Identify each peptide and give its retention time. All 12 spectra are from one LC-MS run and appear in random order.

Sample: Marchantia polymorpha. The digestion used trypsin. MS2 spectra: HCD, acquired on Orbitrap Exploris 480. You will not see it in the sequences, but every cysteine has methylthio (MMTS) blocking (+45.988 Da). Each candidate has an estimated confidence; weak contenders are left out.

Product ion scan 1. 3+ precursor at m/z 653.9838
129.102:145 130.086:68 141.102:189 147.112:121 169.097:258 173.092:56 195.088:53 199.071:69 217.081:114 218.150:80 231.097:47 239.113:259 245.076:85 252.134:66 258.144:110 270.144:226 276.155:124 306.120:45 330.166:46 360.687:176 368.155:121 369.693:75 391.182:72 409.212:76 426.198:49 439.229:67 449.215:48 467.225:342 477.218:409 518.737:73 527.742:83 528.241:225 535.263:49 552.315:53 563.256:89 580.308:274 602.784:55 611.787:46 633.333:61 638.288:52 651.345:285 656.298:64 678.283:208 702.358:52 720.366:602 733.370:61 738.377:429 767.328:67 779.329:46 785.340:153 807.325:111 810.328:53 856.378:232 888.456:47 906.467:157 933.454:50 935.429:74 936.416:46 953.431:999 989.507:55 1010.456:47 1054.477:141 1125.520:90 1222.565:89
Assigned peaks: y1 (147.112), y2 (276.155), y3 (391.182), y4 (528.241), y5 (656.298), y6 (785.340), y7 (856.378), y8 (953.431), y8++ (477.218), y9 (1054.477), y9++ (527.742), y10 (1125.520), y10++ (563.256), y11 (1222.565), y11++ (611.787), b2 (239.113), b3 (368.155), b4 (467.225), b5 (580.308), b6 (651.345), b7 (738.377), b7++ (369.693), b9 (906.467), y1-H2O (129.102), y1-NH3 (130.086), y2-H2O (258.144), y5-H2O (638.288), y6-H2O (767.328), y9-H2O++ (518.737), y11-H2O++ (602.784), b4-H2O (449.215), b6-H2O (633.333), b7-H2O (720.366), b7-H2O++ (360.687), b8-H2O++ (409.212), b9-H2O (888.456), b10-H2O (989.507), a4 (439.229), a5 (552.315), int. PA-CO (141.102), int. PA (169.097), int. AT (173.092), int. DE-CO (217.081), int. TE (231.097), int. DE (245.076), int. PAT-H2O (252.134), int. PAT (270.144), int. TEV (330.166), int. PAEQ (426.198), int. PAEQHD (678.283)
Candidates, best first:
  HTEVIASPATPAEQHDEK: 0.99
Eluted at 32.1 min

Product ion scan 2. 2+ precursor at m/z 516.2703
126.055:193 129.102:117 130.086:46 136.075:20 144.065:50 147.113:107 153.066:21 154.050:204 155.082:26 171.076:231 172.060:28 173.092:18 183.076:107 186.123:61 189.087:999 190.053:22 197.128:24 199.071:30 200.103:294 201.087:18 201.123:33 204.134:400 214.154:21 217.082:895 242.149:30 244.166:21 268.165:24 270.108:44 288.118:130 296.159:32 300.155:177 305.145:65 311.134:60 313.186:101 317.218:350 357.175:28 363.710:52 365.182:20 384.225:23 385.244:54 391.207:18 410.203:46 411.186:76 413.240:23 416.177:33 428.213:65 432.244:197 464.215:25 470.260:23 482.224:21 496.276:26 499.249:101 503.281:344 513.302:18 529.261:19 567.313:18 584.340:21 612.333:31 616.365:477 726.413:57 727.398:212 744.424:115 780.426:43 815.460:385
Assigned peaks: y1 (147.113), y2 (204.134), y3 (317.218), y4 (432.244), y5 (503.281), y6 (616.365), y7 (744.424), y8 (815.460), b2 (217.082), b3 (288.118), b4 (416.177), b5 (529.261), y1-H2O (129.102), y1-NH3 (130.086), y2-H2O (186.123), y7-H2O (726.413), y7-NH3 (727.398), y7-H2O++ (363.710), b2-H2O (199.071), b3-H2O (270.108), a2 (189.087), int. EA-CO (173.092), int. EA-H2O (183.076), int. AQ (200.103), int. EA (201.087), int. QL-CO (214.154), int. QL (242.149), int. LAD (300.155), int. AQL (313.186), int. ADIG (357.175), int. AQLA (384.225), int. LADI (413.240), int. QLAD (428.213)
Candidates, best first:
  SEAQLADIGK: 0.99
Eluted at 48.6 min

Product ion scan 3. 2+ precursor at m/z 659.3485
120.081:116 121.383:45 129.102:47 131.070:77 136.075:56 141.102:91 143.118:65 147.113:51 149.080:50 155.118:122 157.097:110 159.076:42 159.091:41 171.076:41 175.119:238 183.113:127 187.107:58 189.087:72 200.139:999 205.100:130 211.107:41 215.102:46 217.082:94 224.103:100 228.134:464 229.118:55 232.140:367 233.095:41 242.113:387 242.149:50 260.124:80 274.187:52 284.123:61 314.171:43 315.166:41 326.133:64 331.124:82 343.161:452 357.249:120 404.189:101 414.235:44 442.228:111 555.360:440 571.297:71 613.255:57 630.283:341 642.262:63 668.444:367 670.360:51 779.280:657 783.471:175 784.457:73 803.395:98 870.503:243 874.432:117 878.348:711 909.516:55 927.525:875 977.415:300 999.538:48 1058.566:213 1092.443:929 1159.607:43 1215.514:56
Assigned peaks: y1 (175.119), y2 (274.187), y5 (555.360), y6 (668.444), y7 (783.471), y8 (870.503), y9 (927.525), y10 (1058.566), y11 (1159.607), b2 (159.076), b3 (260.124), y9-H2O (909.516), b3-H2O (242.113)
Candidates, best first:
  ASTMGSDLPAIVR: 0.90
Probably mixed in: SENLAAMEDPLK, 2+, precursor 659.32. Ions: y1 (147.113), b2 (217.082), b3 (331.124), y3 (357.249), y7 (803.395), y8 (874.432)
Eluted at 75.1 min

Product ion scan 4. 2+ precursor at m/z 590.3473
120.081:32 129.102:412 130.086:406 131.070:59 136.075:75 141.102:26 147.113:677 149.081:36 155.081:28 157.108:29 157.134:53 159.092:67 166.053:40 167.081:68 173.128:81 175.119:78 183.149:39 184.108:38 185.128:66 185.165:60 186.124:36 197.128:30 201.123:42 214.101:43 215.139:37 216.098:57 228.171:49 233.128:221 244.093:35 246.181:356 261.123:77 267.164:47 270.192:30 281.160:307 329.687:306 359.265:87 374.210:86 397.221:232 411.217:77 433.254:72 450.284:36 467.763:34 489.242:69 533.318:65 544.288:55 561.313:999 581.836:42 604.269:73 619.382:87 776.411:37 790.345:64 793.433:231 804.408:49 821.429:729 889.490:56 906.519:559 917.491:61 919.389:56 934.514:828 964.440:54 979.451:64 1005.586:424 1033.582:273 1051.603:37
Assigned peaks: y1 (147.113), y2 (246.181), y3 (359.265), y5 (619.382), b2 (270.192), b3 (433.254), b4 (561.313), b4++ (281.160), b5++ (329.687), b6 (821.429), b6++ (411.217), b7 (934.514), b7++ (467.763), b8 (1033.582), y1-H2O (129.102), y1-NH3 (130.086), y2-H2O (228.171), b4-NH3 (544.288), b6-NH3 (804.408), b7-NH3 (917.491), a4 (533.318), a6 (793.433), a7 (906.519), a8 (1005.586), prec-NH3++ (581.836), int. PY-CO (233.128), int. PY (261.123), int. PYL (374.210), immonium Y (136.075)
Candidates, best first:
  RLYQPYLVK: 0.99
Eluted at 53.1 min

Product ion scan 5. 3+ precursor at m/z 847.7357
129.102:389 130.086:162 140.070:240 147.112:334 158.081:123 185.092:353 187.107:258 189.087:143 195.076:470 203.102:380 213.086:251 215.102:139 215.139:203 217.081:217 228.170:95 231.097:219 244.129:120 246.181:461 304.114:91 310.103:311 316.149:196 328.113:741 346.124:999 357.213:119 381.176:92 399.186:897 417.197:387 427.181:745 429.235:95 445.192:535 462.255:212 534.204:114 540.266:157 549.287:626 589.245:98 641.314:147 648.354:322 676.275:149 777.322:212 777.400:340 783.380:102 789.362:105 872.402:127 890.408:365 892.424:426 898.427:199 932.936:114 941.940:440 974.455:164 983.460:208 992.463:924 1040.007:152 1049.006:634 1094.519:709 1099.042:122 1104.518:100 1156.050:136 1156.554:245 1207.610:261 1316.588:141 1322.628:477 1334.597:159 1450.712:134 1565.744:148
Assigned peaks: y1 (147.112), y2 (246.181), y4 (462.255), y5 (549.287), y6 (648.354), y7 (777.400), y8 (892.424), y10 (1094.519), y11 (1207.610), y12 (1322.628), y13 (1450.712), y14 (1565.744), y14++ (783.380), y16++ (898.427), y17++ (941.940), y18++ (992.463), y19++ (1049.006), y21++ (1156.050), b2 (231.097), b3 (346.124), b4 (445.192), b12 (1334.597), y1-H2O (129.102), y1-NH3 (130.086), y2-H2O (228.170), y3-H2O (357.213), y17-H2O++ (932.936), y18-H2O++ (983.460), y19-H2O++ (1040.007), b2-H2O (213.086), b3-H2O (328.113), b4-H2O (427.181), b5-H2O (540.266), b6-H2O (641.314), b12-H2O (1316.588), a2 (203.102), a4 (417.197), int. VS (187.107), int. TS (189.087), int. DV (215.102), int. IT (215.139), int. TD (217.081), int. DK (244.129), int. SSE (304.114), int. TDV (316.149), int. TDVI (429.235), y21++ 13C (1156.554)
Candidates, best first:
  ETDVITSTEDKDLTTDEVSSEVK: 0.99
Eluted at 72.3 min

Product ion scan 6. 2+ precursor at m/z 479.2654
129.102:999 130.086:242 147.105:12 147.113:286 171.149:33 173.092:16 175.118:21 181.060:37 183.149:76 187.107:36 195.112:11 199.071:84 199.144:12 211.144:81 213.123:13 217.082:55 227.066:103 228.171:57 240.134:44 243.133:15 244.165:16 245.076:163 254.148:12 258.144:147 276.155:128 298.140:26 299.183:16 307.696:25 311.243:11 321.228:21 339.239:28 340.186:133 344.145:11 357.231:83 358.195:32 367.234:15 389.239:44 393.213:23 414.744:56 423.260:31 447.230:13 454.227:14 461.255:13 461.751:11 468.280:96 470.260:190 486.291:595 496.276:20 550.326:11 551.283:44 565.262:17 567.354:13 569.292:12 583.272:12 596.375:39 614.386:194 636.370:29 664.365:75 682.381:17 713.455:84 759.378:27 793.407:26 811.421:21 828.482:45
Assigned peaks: y1 (147.113), y2 (276.155), y3 (389.239), y4 (486.291), y5 (614.386), y5++ (307.696), y6 (713.455), y6++ (357.231), y7 (828.482), y7++ (414.744), b2 (245.076), b3 (344.145), b5 (569.292), b6 (682.381), b7 (811.421), y1-H2O (129.102), y1-NH3 (130.086), y2-H2O (258.144), y4-H2O (468.280), y5-H2O (596.375), y5-NH3++ (299.183), b2-H2O (227.066), b4-H2O (454.227), b5-H2O (551.283), b6-H2O (664.365), b7-H2O (793.407), a2 (217.082), prec-H2O++ (470.260), int. PL-CO (183.149), int. PL (211.144), int. VK (228.171), int. LE (243.133), int. KPL (339.239), int. PLE (340.186)
Candidates, best first:
  EDVKPLEK: 0.99
Eluted at 22.2 min

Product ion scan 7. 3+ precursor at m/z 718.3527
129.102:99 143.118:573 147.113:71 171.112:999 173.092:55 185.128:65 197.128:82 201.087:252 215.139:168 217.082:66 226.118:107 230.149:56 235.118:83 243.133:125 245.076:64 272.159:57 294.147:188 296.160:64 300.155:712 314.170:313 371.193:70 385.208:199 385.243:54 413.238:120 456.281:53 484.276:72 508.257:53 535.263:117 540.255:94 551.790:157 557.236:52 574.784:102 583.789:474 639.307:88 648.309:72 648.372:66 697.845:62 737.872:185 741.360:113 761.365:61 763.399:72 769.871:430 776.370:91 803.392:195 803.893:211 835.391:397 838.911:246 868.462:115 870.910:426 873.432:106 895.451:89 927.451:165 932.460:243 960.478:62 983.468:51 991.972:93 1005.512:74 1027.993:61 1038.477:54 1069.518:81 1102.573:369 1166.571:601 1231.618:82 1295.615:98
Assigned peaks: y1 (147.113), y2 (294.147), y6 (776.370), y8 (932.460), y9 (1069.518), y9++ (535.263), y10 (1166.571), y10++ (583.789), y11 (1295.615), y11++ (648.309), y12++ (697.845), y13++ (741.360), y14++ (769.871), y15++ (835.391), y16++ (870.910), y17++ (927.451), y18++ (991.972), b2 (171.112), b3 (300.155), b4 (413.238), b5 (484.276), y1-H2O (129.102), y2-CH4SO (230.149), y8-CH4SO (868.462), y10-CH4SO (1102.573), y10-CH4SO++ (551.790), y10-H2O++ (574.784), y11-CH4SO (1231.618), y11-H2O++ (639.307), y14-CH4SO++ (737.872), y15-CH4SO++ (803.392), y16-CH4SO++ (838.911), y17-CH4SO++ (895.451), y18-NH3++ (983.468), a2 (143.118), a3 (272.159), a4 (385.243), a5 (456.281), int. AE-CO (173.092), int. LA (185.128), int. AE (201.087), int. EL-CO (215.139), int. PH (235.118), int. EL (243.133), int. AEL-H2O (296.160), int. AEL (314.170), int. AELA (385.208), y15-CH4SO++ 13C (803.893)
Candidates, best first:
  VAELAMGSVEPHGVNRPDM[+15.9949]K: 0.99
Eluted at 52.7 min

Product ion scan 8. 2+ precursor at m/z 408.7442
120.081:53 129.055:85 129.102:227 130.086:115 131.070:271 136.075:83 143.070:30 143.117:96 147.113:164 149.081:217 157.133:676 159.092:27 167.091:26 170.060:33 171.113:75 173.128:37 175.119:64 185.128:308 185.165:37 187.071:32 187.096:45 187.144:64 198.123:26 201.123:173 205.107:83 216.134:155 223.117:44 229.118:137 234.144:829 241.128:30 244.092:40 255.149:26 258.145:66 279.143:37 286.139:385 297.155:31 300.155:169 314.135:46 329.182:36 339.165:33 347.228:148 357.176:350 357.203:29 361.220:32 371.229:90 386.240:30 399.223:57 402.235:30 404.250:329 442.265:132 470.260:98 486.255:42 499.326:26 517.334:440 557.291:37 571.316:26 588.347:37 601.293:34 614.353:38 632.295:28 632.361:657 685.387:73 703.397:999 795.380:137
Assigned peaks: y1 (147.113), y2 (234.144), y3 (347.228), y4 (404.250), y5 (517.334), y6 (632.361), y7 (703.397), b2 (185.128), b3 (300.155), b5 (470.260), y1-H2O (129.102), y1-NH3 (130.086), y2-H2O (216.134), y4-H2O (386.240), y5-H2O (499.326), y6-H2O (614.353), y7-H2O (685.387), a2 (157.133), a5 (442.265), int. LG-CO (143.117), int. LG (171.113), int. IS-CO (173.128), int. AD (187.071), int. IS (201.123), int. DL (229.118), int. GIS (258.145), int. DLG (286.139), int. ADLG (357.176), int. LGIS (371.229), int. DLGI (399.223)
Candidates, best first:
  IADLGISK: 0.99
Eluted at 50.0 min

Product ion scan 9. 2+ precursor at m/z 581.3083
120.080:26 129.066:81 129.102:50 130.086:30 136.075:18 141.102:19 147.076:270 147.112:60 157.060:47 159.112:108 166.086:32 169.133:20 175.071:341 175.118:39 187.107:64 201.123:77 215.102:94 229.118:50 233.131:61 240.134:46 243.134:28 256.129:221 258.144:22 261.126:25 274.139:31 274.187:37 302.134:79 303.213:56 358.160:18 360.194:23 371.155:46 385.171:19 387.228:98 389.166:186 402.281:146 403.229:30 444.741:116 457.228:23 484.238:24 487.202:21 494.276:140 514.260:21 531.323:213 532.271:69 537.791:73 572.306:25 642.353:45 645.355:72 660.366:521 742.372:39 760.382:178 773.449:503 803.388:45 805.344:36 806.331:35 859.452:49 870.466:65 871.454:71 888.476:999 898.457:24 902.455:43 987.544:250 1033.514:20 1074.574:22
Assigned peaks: y1 (147.112), y2 (303.213), y3 (402.281), y4 (531.323), y5 (660.366), y6 (773.449), y6++ (387.228), y7 (888.476), y7++ (444.741), y8 (987.544), y8++ (494.276), y9 (1074.574), y9++ (537.791), b2 (175.071), b3 (274.139), b4 (389.166), y1-H2O (129.102), y1-NH3 (130.086), y5-H2O (642.353), y7-H2O (870.466), y7-NH3 (871.454), b2-H2O (157.060), b3-H2O (256.129), b4-H2O (371.155), b5-H2O (484.238), a2 (147.076), prec-H2O++ (572.306), int. SV-CO (159.112), int. SV (187.107), int. DL-CO (201.123), int. VD (215.102), int. DL (229.118), int. LE (243.134), int. SVD (302.134), int. DLE (358.160), int. VDLE (457.228), int. DLEE (487.202), int. EEVR (514.260)
Candidates, best first:
  SSVDLEEVRK: 0.99
Eluted at 37.1 min

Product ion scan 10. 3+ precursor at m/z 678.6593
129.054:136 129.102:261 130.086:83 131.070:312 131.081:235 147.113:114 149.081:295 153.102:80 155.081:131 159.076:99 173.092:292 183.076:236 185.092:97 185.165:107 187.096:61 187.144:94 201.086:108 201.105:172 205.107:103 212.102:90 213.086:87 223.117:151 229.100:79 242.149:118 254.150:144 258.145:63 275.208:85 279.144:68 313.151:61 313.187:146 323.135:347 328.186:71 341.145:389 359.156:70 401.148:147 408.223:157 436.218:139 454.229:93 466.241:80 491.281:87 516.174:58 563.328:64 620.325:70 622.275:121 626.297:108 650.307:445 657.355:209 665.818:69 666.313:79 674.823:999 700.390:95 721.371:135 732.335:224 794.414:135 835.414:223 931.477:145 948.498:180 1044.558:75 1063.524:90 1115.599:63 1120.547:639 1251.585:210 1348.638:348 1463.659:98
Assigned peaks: y1 (147.113), y2 (275.208), y4 (491.281), y5 (620.325), y6 (721.371), y7 (835.414), y8 (948.498), y9 (1063.524), y10 (1120.547), y11 (1251.585), y11++ (626.297), y12 (1348.638), y12++ (674.823), y13 (1463.659), y13++ (732.335), b2 (201.086), b4 (359.156), y1-H2O (129.102), y1-NH3 (130.086), y8-NH3 (931.477), y8-NH3++ (466.241), y12-H2O++ (665.818), y12-NH3++ (666.313), b2-H2O (183.076), b4-H2O (341.145), b5-H2O (454.229), a2 (173.092), int. GT-CO (131.081), int. GT (159.076), int. DP-CO (185.092), int. PM-CO (201.105), int. DP (213.086), int. PM (229.100), int. EK (258.145), int. IVD (328.186), int. DPMG (401.148)
Candidates, best first:
  EAGTIVDPMGDLNTESEKK: 0.99
Eluted at 69.5 min

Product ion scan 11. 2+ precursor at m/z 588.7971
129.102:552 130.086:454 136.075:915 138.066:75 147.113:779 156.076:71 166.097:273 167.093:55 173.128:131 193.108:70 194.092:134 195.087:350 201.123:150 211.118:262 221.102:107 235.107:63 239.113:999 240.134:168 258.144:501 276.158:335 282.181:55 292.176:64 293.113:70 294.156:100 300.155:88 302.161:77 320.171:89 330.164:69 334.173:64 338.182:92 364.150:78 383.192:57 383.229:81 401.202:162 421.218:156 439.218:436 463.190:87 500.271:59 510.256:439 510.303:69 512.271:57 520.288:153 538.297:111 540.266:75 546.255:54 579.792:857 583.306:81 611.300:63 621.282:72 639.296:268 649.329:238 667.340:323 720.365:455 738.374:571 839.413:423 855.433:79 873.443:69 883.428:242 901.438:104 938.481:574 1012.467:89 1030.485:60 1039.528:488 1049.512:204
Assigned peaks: y1 (147.113), y2 (276.158), y3 (439.218), y4 (510.256), y5 (639.296), y7 (839.413), y8 (938.481), y9 (1039.528), b2 (239.113), b3 (338.182), b5 (538.297), b6 (667.340), b6++ (334.173), b7 (738.374), b8 (901.438), b9 (1030.485), y1-H2O (129.102), y1-NH3 (130.086), y2-H2O (258.144), y5-H2O (621.282), b2-H2O (221.102), b3-H2O (320.171), b4-H2O (421.218), b5-H2O (520.288), b6-H2O (649.329), b7-H2O (720.365), b8-H2O (883.428), b9-H2O (1012.467), a2 (211.118), a5 (510.303), a8 (873.443), prec-H2O++ (579.792), int. TV-CO (173.128), int. TV (201.123), int. AY (235.107), int. YE (293.113), int. VEA (300.155), int. TVE (330.164), int. EAY (364.150), int. TVEA (401.202), immonium Y (136.075)
Candidates, best first:
  HTVTVEAYEK: 0.99
Eluted at 31.2 min

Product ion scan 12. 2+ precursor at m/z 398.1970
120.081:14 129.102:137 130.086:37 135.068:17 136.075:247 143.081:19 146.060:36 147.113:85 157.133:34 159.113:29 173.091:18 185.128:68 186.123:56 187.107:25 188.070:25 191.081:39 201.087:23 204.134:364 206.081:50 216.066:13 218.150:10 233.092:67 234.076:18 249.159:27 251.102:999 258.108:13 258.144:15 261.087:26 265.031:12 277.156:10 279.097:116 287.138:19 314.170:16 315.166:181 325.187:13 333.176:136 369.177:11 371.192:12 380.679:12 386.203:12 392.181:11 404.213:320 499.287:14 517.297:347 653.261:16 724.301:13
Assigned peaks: y1 (147.113), y2 (204.134), y3 (333.176), y4 (404.213), y5 (517.297), b2 (279.097), b3 (392.181), y1-H2O (129.102), y1-NH3 (130.086), y2-H2O (186.123), y2-NH3 (187.107), y3-H2O (315.166), y4-H2O (386.203), y5-H2O (499.287), b2-H2O (261.087), a2 (251.102), int. LA-CO (157.133), int. AE-CO (173.091), int. LA (185.128), int. AE (201.087), int. YL-CO (249.159), int. AEG (258.108), int. YL (277.156), int. LAE (314.170), int. LAEG (371.192), immonium Y (136.075)
Candidates, best first:
  DYLAEGK: 0.99
Eluted at 37.6 min